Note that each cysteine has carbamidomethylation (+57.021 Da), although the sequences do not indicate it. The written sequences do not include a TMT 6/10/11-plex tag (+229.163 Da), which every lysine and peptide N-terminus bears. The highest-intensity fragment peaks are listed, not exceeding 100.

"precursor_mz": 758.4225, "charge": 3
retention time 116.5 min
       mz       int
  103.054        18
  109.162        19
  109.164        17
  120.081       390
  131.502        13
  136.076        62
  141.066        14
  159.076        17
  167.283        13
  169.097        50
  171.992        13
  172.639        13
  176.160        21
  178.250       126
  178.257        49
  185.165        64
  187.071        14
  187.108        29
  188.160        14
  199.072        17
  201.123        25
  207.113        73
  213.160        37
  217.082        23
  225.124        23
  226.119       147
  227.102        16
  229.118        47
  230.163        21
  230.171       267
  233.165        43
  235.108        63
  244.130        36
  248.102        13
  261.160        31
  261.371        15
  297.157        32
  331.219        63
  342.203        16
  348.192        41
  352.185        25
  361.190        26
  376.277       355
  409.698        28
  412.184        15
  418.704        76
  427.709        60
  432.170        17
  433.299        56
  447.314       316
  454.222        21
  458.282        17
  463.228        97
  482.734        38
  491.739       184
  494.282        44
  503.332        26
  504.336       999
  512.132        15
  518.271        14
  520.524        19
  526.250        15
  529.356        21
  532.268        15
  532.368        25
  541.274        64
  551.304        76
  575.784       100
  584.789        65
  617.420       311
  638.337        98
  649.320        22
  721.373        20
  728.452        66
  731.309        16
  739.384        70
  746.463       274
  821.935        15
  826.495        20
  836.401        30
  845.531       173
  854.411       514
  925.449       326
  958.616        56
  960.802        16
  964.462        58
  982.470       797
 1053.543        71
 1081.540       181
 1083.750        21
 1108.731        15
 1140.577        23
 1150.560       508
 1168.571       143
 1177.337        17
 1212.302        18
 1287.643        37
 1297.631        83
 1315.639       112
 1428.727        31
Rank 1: TYGSTDAGVSFLVELGAK, 0.99
PTMs: only the fixed ones | Theoretical neutral mass: 2272.2357 Da | Mass error: +4.4 ppm | Backbone bonds with an ion: 17 of 17 | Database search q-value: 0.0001 | Protein's organism: Desulfitobacterium hafniense | Order not shown by the fragments: none
Fragment assignments:
376.277 y1
447.314 y2
504.336 y3
617.420 y4
746.463 y5
845.531 y6
958.616 y7
331.219 b1
494.282 b2
551.304 b3
638.337 b4
739.384 b5
854.411 b6
925.449 b7
982.470 b8
1081.540 b9
1168.571 b10
1315.639 b11
1428.727 b12
728.452 y5-H2O
721.373 b5-H2O
836.401 b6-H2O
964.462 b8-H2O
1150.560 b10-H2O
1297.631 b11-H2O
1053.543 a9
1140.577 a10
1287.643 a11
159.076 int DA-CO
169.097 int VS-H2O
185.165 int LV-CO
187.071 int DA
187.108 int VS
199.072 int TD-H2O
201.123 int VE-CO
207.113 int SF-CO
213.160 int LV
217.082 int TD
226.119 int GVS-H2O
229.118 int VE
233.165 int FL-CO
235.108 int SF
244.130 int GVS
261.160 int FL
342.203 int LVE
348.192 int SFL
120.081 imm(F)
136.076 imm(Y)
230.171 intact tag

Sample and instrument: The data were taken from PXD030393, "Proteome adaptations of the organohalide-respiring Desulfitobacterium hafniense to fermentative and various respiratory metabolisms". The sample was sourced from Desulfitobacterium hafniense DCB-2. Sample conditions: strain: DCB-2; material: cells; extract: OFF-Gel peptide fraction; fraction: 01. Protein digestion was performed with trypsin. The fragmentation method was HCD, and the measurements were made on Orbitrap Fusion Lumos.